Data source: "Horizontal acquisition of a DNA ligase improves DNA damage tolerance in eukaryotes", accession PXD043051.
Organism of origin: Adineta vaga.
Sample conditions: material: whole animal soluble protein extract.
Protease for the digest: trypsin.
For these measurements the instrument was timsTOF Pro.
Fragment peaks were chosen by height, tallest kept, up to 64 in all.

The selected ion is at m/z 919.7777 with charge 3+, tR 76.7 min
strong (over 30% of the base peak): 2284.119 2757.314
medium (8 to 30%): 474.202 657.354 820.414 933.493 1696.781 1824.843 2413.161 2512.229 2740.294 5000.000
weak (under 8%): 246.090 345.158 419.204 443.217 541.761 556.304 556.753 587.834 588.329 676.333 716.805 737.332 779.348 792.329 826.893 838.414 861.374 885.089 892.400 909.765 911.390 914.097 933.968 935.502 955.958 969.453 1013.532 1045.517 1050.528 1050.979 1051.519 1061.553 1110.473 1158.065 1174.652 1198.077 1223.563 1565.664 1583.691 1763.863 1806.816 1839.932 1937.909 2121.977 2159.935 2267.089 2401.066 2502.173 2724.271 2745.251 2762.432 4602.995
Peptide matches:
  NMVEPSPHTFDEAQLQIYTLMHR (99%)
Theoretical neutral mass: 2756.3051 Da; Precursor error: +2.3 ppm; Matched intensity: 77%; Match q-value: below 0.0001
Peak assignments: 246.09 -> b2 | 345.16 -> b3 | 419.20 -> internal PSPH | 443.22 -> y3 | 474.20 -> b4 | 556.30 -> y4 | 587.83 -> y9^2 | 657.35 -> y5 | 737.33 -> b7-H2O | 792.33 -> b14^2 | 820.41 -> y6 | 892.40 -> b8 | 914.10 -> precursor-NH3^3 | 933.49 -> y7 | 969.45 -> b17^2 | 1050.53 -> y17^2 | 1050.98 -> b18^2 | 1061.55 -> y8 | 1158.07 -> b20^2 | 1174.65 -> y9 | 1198.08 -> y20-H2O^2 | 1223.56 -> b21^2 | 1565.66 -> b14-H2O | 1583.69 -> b14 | 1696.78 -> b15 | 1806.82 -> b16-H2O | 1824.84 -> b16 | 1937.91 -> b17 | 2267.09 -> y19-NH3 | 2284.12 -> y19 | 2413.16 -> y20 | 2512.23 -> y21 | 2757.31 -> precursor